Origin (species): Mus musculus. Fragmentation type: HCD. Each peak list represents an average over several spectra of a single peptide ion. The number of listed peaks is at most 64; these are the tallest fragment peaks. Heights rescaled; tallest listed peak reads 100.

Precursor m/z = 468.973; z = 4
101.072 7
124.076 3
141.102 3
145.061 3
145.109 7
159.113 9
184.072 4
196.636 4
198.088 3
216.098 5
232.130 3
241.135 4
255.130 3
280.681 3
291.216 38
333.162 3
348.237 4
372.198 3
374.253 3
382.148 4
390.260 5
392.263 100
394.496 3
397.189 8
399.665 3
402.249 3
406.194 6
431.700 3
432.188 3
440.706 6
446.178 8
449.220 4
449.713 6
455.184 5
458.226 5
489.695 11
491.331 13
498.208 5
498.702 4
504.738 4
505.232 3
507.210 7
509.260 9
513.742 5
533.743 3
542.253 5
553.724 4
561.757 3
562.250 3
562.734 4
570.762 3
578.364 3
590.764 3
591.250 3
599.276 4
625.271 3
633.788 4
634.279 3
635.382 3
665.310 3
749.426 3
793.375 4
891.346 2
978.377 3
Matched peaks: [(291.216, "y1"), (392.263, "y2"), (196.636, "y2++"), (491.331, "y3"), (578.364, "y4"), (635.382, "y5"), (749.426, "y7"), (455.184, "b7++"), (498.702, "b8++"), (562.734, "b9++"), (374.253, "y2-H2O"), (280.681, "y4-H2O++"), (372.198, "b3-H3PO4"), (509.260, "b4-H3PO4"), (255.130, "b4-H3PO4++"), (382.148, "b6-H2O++"), (891.346, "b7-H2O"), (406.194, "b7-H3PO4++"), (446.178, "b7-H2O++"), (978.377, "b8-H2O"), (449.713, "b8-H3PO4++"), (489.695, "b8-H2O++"), (513.742, "b9-H3PO4++"), (553.724, "b9-H2O++"), (542.253, "b10-H3PO4++"), (570.762, "b11-H3PO4++"), (599.276, "b12-H3PO4++"), (145.061, "int GS"), (198.088, "int SQ-H2O"), (216.098, "int SQ"), (101.072, "imm Q"), (145.109, "cleaved tag")]
Best match: [+144.1021]-AS[+79.9663]SHSSQSQGGGSVTK[+144.1021], 40%; [+144.1021]-ASS[+79.9663]HSSQSQGGGSVTK[+144.1021], 40%; [+144.1021]-ASSHS[+79.9663]SQSQGGGSVTK[+144.1021], 10%; [+144.1021]-ASSHSS[+79.9663]QSQGGGSVTK[+144.1021], 5%